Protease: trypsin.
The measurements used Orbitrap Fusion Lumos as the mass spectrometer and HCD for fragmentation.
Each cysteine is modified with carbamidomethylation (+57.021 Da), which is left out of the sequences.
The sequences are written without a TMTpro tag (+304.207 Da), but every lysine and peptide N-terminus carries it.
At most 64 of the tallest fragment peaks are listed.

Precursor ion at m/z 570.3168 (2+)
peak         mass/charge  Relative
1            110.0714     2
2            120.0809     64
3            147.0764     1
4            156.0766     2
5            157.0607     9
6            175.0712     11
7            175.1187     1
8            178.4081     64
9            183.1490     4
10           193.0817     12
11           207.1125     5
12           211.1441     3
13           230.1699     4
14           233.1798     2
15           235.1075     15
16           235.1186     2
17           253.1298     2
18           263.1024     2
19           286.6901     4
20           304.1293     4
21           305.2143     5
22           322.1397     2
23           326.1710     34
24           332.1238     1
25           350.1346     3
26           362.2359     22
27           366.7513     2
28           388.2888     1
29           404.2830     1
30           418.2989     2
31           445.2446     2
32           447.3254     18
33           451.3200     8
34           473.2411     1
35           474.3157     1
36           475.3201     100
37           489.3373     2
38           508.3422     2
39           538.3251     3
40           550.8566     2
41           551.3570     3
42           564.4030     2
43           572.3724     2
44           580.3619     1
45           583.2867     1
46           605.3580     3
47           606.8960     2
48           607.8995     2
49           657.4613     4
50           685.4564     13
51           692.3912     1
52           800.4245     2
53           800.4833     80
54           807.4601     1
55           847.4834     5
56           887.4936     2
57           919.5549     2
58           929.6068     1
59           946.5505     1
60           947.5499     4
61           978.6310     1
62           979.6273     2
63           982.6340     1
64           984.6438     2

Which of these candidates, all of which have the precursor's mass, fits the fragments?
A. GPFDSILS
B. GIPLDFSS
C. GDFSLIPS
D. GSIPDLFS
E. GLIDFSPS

B fits best.

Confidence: very high, 98%
Explained peaks:
mz,ion
475.3201,b2
800.4833,b5
120.0809,imm. F
326.1710,int(PLD)
362.2359,b1
447.3254,a2
235.1075,int(FS)
685.4564,b4
193.0817,y2
175.0712,y2-H2O
305.2143,tag ion
207.1125,int(FS-CO)
183.1490,int(IP-CO)
947.5499,b6
657.4613,a4
350.1346,int(DFS)
211.1441,int(IP)
919.5549,a6
572.3724,b3
322.1397,y3-H2O
263.1024,int(DF)
473.2411,int(PLDF)
332.1238,int(DFS-H2O)